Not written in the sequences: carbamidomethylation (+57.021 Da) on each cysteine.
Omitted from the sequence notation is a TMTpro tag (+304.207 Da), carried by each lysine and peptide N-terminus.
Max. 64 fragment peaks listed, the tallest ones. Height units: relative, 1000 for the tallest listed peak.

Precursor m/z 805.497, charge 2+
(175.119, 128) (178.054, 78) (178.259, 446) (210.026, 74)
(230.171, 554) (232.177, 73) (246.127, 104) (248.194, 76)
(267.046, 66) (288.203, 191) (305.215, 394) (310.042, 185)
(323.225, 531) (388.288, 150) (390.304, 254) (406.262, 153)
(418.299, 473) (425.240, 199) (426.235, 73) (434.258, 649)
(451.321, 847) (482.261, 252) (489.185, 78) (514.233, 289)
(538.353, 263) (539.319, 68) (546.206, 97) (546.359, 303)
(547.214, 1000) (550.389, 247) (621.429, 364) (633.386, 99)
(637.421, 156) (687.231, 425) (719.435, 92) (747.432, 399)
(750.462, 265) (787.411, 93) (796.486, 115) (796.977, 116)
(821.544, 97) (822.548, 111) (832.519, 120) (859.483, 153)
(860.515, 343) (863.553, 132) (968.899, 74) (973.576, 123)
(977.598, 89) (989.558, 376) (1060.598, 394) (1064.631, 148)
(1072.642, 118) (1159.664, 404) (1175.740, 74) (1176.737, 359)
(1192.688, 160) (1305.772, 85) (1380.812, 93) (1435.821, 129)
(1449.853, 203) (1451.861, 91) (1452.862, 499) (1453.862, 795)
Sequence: LQSNIEAVK
Conf.: secure, 99%
Close rivals: none
Intensity explained: 39%
Cleavages seen: 8 of 8
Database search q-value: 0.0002
From protein: Myoferlin (Myof, Q69ZN7)
Species: Mus musculus
Residues the ladder does not order: none
Assigned peaks: 451.321: y1, 550.389: y2, 621.429: y3, 750.462: y4, 863.553: y5, 977.598: y6, 1064.631: y7, 1192.688: y8, 418.299: b1, 546.359: b2, 633.386: b3, 747.432: b4, 860.515: b5, 989.558: b6, 1060.598: b7, 1159.664: b8, 390.304: a1, 719.435: a4, 832.519: a5, 796.486: p-H2O^2, 796.977: p-NH3^2, 305.215: cleaved tag
Probable co-eluting peptide: EPGTVALVSK [z=2] - 538.353: y2, 637.421: y3, 821.544: y5, 859.483: b6, 1175.740: y9

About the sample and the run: Sample source (organism): Mus musculus. The sample: material: heart. Digestion enzyme: trypsin. Instrument: Orbitrap Fusion Lumos, HCD.